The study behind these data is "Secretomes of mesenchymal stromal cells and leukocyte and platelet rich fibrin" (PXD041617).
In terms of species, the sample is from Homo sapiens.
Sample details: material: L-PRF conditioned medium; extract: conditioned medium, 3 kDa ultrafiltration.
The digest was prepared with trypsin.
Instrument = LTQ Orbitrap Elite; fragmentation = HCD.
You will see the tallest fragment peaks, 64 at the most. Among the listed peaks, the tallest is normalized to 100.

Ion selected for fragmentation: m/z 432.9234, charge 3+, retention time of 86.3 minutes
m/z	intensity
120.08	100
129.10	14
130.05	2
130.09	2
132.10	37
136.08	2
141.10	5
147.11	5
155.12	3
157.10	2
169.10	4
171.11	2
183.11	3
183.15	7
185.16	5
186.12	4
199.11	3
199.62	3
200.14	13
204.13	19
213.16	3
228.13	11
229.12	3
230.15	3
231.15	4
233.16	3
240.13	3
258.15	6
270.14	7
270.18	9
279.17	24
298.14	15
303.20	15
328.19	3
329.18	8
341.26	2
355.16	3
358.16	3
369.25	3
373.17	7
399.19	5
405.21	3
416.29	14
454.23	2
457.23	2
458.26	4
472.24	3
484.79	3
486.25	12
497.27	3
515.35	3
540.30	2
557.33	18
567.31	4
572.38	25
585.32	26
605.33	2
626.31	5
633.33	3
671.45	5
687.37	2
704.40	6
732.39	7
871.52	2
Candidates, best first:
1. NITPAEVGVLVGK (0.99)
Modifications: none
Chemical formula: C58H101N15O18
Theoretical neutral mass: 1295.7449 Da
Backbone bonds with an ion: 11 of 12
Protein match: Profilin-1 (PFN1, P07737)
Stretches of unproven order: N1-I2
Peak assignments: 147.11 [y1] | 204.13 [y2] | 303.20 [y3] | 416.29 [y4] | 515.35 [y5] | 572.38 [y6] | 671.45 [y7] | 871.52 [y9] | 484.79 [y10^2+] | 228.13 [b2] | 329.18 [b3] | 497.27 [b5] | 626.31 [b6] | 129.10 [y1-H2O] | 130.09 [y1-NH3] | 186.12 [y2-H2O] | 200.14 [a2] | 270.14 [int. TPA] | 270.18 [int. GVL] | 298.14 [int. PAE] | 369.25 [int. VGVL] | 399.19 [int. TPAE] | 454.23 [int. PAEVG]